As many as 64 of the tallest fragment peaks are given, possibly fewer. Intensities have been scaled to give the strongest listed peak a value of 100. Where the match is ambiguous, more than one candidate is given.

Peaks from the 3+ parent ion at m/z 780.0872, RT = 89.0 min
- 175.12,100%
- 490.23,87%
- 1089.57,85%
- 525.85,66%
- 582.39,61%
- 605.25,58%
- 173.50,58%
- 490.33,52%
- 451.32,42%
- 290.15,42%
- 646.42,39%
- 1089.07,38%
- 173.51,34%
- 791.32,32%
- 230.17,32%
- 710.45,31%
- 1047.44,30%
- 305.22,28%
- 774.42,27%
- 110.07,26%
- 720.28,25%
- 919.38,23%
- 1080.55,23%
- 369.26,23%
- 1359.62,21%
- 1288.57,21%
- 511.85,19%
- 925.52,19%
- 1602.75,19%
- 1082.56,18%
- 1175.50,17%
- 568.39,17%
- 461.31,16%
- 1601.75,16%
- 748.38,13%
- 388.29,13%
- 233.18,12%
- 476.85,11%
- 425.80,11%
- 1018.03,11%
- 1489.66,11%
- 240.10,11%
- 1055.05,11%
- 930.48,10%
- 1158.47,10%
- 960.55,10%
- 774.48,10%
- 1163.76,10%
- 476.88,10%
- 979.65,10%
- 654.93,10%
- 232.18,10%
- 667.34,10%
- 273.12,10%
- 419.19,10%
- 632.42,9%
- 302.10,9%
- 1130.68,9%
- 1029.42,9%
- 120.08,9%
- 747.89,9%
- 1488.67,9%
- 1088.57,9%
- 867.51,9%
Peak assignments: 175.12 = y1 +R, 290.15 = y2 +D, 419.19 = y3 +E, 490.23 = y4 +A, 605.25 = y5 +D, 720.28 = y6 +D, 791.32 = y7 +A, 919.38 = y8 +Q, 1047.44 = y9 +Q, 1175.50 = y10 +Q, 1288.57 = y11 +L, 1359.62 = y12 +A, 1488.67 = y13 +Q(deam), 1601.75 = y14 +I, 369.26 = b1^2 +(tmtpro)-K(tmtpro), 425.80 = b2^2 +I, 979.65 = b3 +Q(deam), 490.33 = b3^2, 525.85 = b4^2 +A, 1163.76 = b5 +L, 582.39 = b5^2, 646.42 = b6^2 +Q, 710.45 = b7^2 +Q, 774.48 = b8^2 +Q, 867.51 = b10^2 +AD, 960.55 = b12^2 +DA, 273.12 = y2-17, 1029.42 = y9-18, 1158.47 = y10-17, 774.42 = p-17^3, 302.10 = int(ADD), 305.22 = intact tag, 1602.75 = y14 M+1
Potential peptides:
- (tmtpro)-K(tmtpro)IQ(deam)ALQQQADDAEDR	99%
Mods: a TMTpro tag on the N-terminus, a TMTpro tag on K1 and deamidation on Q3
Precursor error: -1.0 ppm
Cleavages seen: 14 of 14
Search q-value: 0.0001
From protein: Tropomyosin alpha-4 chain (Tpm4, Q6IRU2)
Protein positions: 13-27
Species: Mus musculus
Neutral mass: 2337.240 Da

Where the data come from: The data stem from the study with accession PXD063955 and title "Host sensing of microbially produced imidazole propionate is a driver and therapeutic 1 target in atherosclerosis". Derived from Mus musculus. The protease here was trypsin. Mass spectrometer Orbitrap Fusion, fragmentation HCD.